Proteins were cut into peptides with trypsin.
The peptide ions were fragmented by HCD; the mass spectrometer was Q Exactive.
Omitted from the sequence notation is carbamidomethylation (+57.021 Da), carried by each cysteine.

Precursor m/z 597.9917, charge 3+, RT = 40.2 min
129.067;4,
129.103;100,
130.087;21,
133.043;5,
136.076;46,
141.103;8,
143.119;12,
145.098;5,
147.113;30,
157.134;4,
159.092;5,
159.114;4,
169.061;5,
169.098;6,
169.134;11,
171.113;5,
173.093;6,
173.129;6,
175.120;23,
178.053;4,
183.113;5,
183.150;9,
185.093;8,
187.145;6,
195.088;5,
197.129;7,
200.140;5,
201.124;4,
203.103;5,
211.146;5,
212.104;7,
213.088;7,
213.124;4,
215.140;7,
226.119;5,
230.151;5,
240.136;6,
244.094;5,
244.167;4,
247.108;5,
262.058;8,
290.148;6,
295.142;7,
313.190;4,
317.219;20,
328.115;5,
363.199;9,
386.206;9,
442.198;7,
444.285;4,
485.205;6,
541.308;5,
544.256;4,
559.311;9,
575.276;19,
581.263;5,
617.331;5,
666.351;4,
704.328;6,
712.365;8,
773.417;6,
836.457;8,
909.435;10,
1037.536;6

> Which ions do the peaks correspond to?
147.113: y_1 +K
317.219: y_3 +GL
159.114: y_3^2+
666.351: y_6 +AYN(deam)
909.435: y_8 +NE
1037.536: y_9 +K
617.331: y_11^2+ +PV
230.151: b_2 +KT
444.285: b_4 +TL
559.311: b_5 +D
129.103: y_1-H2O
130.087: y_1-NH3
213.124: b_2-NH3
313.190: b_3-H2O
136.076: immonium Y

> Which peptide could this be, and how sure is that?
* KTTLDPVKNEAYN(deam)GLK - fairly confident, 95%

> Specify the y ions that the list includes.
y1, y3, y6, y8, y9 and y11.

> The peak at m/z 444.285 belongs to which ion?
m/z: 444.285 | Ion: b_4 | Description: the first 4 residues (KTTL), charge 1+